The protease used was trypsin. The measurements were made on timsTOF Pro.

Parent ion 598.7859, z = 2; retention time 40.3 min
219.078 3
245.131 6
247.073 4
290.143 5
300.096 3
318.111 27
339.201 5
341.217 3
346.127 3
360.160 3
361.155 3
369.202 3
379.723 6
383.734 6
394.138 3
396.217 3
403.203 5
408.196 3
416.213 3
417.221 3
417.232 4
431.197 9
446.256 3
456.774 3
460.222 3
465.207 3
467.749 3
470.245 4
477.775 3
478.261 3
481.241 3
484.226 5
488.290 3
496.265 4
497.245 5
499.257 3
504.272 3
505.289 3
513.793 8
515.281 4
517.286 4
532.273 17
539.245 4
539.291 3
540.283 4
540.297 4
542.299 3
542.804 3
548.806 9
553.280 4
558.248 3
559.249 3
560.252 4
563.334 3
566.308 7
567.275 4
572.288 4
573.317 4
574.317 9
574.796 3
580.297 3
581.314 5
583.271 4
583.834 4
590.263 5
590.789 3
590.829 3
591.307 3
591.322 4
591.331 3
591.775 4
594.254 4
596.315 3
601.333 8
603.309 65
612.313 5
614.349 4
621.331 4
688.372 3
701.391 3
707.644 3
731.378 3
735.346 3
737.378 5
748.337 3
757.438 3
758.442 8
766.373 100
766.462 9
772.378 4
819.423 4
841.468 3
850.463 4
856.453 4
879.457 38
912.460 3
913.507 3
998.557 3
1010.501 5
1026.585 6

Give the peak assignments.
290.143: y2
532.273: y4
603.309: y5
766.373: y6
879.457: y7
1010.501: y8
318.111: b3
431.197: b4
594.254: b5
497.245: y8-NH3 2+
300.096: b3-H2O
403.203: a4
590.263: precursor-NH3 2+
219.078: int(DM-CO)
245.131: int(ML)
247.073: int(DM)
360.160: int(DML)
408.196: int(MLY)

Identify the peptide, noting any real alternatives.
ADMLYAEIDR - very high

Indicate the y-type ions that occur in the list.
y2, y4, y5, y6, y7 and y8.

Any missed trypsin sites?
The peptide contains none.

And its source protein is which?
Phosphoserine aminotransferase (serC, A0A5C6KGC3), residues 265 to 274.

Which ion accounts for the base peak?
m/z 766.373 is y6: the last 6 residues (YAEIDR), charge 1+.